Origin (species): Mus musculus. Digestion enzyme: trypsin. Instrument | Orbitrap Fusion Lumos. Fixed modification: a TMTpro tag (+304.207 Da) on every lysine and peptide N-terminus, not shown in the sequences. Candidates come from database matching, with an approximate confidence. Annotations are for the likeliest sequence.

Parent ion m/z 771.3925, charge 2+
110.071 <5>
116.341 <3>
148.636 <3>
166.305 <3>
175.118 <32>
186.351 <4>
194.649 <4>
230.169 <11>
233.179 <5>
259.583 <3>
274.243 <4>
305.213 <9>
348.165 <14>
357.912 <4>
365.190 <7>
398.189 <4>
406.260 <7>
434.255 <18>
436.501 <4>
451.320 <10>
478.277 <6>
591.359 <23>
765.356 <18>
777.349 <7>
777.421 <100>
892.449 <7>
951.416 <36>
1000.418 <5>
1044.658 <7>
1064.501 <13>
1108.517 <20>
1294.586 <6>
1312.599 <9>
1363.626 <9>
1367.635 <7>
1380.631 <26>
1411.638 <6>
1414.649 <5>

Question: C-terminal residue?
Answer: Arginine, R.

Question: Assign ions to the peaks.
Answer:
mz,ion
175.118,y1+
365.190,y2+
478.277,y3+
591.359,y4+
777.421,y6+
892.449,y7+
1108.517,y9+
434.255,b1+
765.356,b4+
951.416,b6+
1064.501,b7+
348.165,y2-NH3+
406.260,a1+
305.213,intact tag

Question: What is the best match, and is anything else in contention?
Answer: ESEDGELLW(kyn)R
Reliability: fairly high

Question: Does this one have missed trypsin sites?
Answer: No site was missed.

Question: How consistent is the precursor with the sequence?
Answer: Calculated m/z 771.3920 implies an error of +0.7 ppm.

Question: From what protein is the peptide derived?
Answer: Regulator of microtubule dynamics protein 1 (Rmdn1, Q9DCV4), residues 106 to 115.